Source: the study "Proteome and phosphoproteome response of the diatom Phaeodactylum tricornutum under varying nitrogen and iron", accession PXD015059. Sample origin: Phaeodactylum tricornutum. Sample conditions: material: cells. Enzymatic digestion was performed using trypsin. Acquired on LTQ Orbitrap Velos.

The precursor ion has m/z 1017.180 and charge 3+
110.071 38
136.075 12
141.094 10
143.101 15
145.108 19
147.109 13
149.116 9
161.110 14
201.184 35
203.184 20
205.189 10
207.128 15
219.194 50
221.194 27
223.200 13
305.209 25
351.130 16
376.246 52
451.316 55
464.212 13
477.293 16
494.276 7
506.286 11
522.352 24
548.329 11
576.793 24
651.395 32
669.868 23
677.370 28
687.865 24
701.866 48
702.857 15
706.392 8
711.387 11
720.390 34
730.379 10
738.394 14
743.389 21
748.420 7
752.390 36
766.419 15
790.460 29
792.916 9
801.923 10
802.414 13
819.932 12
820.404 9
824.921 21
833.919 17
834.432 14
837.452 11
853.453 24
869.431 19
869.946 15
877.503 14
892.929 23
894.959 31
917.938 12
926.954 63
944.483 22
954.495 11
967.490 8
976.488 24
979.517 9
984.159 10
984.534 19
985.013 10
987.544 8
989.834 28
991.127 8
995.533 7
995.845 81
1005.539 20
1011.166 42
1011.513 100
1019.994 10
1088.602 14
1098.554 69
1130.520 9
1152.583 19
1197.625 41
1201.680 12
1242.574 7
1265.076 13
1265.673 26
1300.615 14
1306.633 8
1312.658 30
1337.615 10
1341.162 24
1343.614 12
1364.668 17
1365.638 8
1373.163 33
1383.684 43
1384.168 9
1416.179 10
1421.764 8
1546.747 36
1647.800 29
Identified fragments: y1 +K[iTRAQ8plex] 451.316, y2 +A 522.352, y3 +E 651.395, y4 +D 766.419, y5 +S 853.453, y6 +T 954.495, y7 +G 1011.513, y8 +S 1098.554, y9 +V 1197.625, y10 +D 1312.658, y11 +A 1383.684, y12 +Y 1546.747, y13 +T 1647.800, y14^2 +H 892.929, y18^2 1130.520, b1 +[iTRAQ8plex]-A 376.246, b2 +T 477.293, b3 +A 548.329, b4 +E 677.370, b5 +I 790.460, b6 +S 877.503, b7 +Q 1005.539, b8 +M[Oxidation] 1152.583, b9 +L 1265.673, b10^2 +H 701.866, b11^2 +T 752.390, b12^2 +Y 833.919, b13^2 +A 869.431, b14^2 +D 926.954, b15^2 +V 976.488, b16^2 +S 1019.994, y4-H2O 748.420, y20-H2O^2 1242.574, b7-H2O 987.544, b11-H2O^2 743.389, b12-H2O^2 824.921, b14-H2O^2 917.938, b15-H2O^2 967.490, parent-CH4SO^3 995.845, parent-H2O^3 1011.166, imm H 110.071, imm Y 136.075, intact tag 305.209
Peptide: [iTRAQ8plex]-ATAEISQM[Oxidation]LHTYADVSGTSDEAK[iTRAQ8plex], secure, 99%
Modifications: an iTRAQ 8-plex tag on the N-terminus, oxidation on M8 and an iTRAQ 8-plex tag on K23
Formula: C115[13C]14H209N33[15N]2O47S
Theoretical neutral mass: 3048.5171 Da
Share of listed intensity explained: 58%